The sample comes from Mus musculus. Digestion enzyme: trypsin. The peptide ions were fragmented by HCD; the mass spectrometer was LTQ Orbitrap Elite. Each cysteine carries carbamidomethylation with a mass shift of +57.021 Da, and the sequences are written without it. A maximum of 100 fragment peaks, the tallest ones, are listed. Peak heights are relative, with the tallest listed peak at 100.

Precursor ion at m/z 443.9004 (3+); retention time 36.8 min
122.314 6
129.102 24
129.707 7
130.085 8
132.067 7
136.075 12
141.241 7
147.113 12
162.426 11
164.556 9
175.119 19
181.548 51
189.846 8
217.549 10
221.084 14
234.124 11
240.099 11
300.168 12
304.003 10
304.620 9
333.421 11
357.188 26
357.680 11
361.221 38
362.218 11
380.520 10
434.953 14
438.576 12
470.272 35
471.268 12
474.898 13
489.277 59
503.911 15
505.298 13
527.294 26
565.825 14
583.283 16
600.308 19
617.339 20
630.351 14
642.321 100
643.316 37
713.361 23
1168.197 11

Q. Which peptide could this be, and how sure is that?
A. REALGDAQQSVR
Probability: 99%

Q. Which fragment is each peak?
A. [(642.321, "b6"), (489.277, "y4"), (361.221, "y3"), (470.272, "b4"), (357.188, "b3"), (527.294, "b5"), (713.361, "b7"), (617.339, "y5"), (600.308, "y5-NH3"), (175.119, "y1"), (471.268, "y4-H2O"), (300.168, "y5-H2O²⁺")]